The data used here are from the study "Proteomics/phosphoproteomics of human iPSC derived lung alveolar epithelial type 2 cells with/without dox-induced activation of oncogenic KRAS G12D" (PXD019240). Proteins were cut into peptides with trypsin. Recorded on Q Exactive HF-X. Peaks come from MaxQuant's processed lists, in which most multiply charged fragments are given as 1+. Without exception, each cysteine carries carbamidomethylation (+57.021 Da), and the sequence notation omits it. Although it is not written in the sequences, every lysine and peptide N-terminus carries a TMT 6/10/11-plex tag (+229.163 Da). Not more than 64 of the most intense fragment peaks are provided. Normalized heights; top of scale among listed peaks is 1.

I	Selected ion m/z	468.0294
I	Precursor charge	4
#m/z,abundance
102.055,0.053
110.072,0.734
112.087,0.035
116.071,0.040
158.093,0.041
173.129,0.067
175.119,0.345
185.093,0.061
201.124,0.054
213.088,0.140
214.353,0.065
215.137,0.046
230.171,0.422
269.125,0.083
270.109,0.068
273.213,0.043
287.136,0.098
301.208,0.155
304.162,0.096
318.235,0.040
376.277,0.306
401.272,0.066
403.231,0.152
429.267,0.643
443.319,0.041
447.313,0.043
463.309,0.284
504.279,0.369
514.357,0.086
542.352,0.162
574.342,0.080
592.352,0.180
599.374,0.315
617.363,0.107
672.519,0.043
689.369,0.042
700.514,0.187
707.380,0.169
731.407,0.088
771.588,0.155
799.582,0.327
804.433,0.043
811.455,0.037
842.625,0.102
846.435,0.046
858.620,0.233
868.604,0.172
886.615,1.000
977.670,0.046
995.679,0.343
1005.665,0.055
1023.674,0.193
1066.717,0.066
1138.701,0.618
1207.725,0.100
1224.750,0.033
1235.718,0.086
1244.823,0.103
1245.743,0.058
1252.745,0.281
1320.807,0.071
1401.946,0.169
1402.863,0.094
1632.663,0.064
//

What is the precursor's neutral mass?
(m/z − 1.00728) × 4 = 1868.088 Da.

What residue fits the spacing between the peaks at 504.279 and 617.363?
With a residue mass of 113.084, leucine or isoleucine (L/I) matches the gap of 113.084.

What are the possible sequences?
LKVSHDNLTVER (prob. 0.99)

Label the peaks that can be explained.
102.055 E immonium, 110.072 H immonium, 112.087 R-NH3 immonium, 158.093 y1-NH3, 173.129 internal TV-CO, 175.119 y1, 201.124 internal TV, 230.171 tag ion, 287.136 y2-NH3, 304.162 y2, 403.231 y3, 504.279 y4, 617.363 y5, 672.519 a2, 700.514 b2, 731.407 y6, 771.588 a3, 799.582 b3, 846.435 y7, 858.620 a4, 868.604 b4-H2O, 886.615 b4, 995.679 a5, 1005.665 b5-H2O, 1023.674 b5, 1138.701 b6, 1224.750 a7, 1235.718 b7-NH3, 1252.745 b7